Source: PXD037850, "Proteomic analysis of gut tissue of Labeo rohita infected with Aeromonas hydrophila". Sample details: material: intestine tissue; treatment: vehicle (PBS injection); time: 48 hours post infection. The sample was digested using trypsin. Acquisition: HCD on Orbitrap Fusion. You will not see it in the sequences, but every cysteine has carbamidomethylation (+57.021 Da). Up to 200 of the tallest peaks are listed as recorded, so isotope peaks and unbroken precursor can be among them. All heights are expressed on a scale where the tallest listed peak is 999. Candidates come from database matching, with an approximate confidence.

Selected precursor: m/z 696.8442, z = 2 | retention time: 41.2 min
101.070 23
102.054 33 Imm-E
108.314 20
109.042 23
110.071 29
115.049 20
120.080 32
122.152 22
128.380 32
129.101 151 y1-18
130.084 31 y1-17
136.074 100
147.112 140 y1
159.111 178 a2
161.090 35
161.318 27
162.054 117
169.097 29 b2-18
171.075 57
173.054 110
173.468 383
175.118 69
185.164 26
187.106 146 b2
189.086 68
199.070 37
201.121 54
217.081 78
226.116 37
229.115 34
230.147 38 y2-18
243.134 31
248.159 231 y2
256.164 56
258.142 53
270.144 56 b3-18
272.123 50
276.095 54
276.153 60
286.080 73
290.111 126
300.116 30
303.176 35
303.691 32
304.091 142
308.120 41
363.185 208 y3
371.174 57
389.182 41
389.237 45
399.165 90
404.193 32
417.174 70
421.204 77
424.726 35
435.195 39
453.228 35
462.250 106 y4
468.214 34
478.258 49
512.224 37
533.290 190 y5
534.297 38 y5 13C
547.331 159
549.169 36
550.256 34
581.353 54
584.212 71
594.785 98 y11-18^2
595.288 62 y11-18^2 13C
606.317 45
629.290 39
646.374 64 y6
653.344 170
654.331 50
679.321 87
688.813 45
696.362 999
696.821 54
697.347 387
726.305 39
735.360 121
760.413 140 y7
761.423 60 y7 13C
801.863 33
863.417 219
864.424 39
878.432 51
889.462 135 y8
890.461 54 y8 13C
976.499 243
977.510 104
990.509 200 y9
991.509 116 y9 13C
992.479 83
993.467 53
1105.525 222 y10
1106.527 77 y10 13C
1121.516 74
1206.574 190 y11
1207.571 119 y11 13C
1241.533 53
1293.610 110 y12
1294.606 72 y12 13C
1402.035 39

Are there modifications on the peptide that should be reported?
No, nothing to report.

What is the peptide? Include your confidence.
#1 VSTDTENLAVDTK (99%)

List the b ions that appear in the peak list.
b2.

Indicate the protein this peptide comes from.
4F2 cell-surface antigen heavy chain (H4Q32_001802, A0ABQ8MIZ4), residues 374 to 386.

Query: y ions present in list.
y1, y2, y3, y4, y5, y6, y7, y8, y9, y10, y11 and y12.

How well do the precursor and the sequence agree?
The computed m/z is 696.8463; the error is therefore -3.0 ppm.